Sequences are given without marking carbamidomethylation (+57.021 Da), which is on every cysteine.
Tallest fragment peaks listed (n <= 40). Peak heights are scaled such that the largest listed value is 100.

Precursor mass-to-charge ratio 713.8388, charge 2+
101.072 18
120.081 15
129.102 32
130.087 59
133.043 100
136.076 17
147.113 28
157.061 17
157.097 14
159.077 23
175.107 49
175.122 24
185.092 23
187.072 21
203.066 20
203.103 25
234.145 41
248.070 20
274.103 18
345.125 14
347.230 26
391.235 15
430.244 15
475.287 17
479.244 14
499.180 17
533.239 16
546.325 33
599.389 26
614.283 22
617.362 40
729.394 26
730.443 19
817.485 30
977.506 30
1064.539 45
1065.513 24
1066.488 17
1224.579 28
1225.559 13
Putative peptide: TTCSCSLAAQLSK
Chance of being right: 0.99
Modified residues: only the fixed ones; Calculated monoisotopic mass: 1425.6592 Da; Intensity explained: 64%; Measured neutral mass: 1425.663 Da; Residues whose order the peaks leave open: none
Fragment matches: 101.072 Imm-Q, 129.102 y1-H2O, 130.087 y1-NH3, 133.043 Imm-C(cam), 147.113 y1, 175.107 a2, 185.092 b2-H2O, 203.103 b2, 234.145 y2, 248.070 internal CS, 345.125 b3-H2O, 347.230 y3, 475.287 y4, 546.325 y5, 617.362 y6, 730.443 y7, 817.485 y8, 977.506 y9, 1064.539 y10, 1224.579 y11

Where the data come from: Enzymatic digestion was performed using trypsin. Fragmentation: HCD.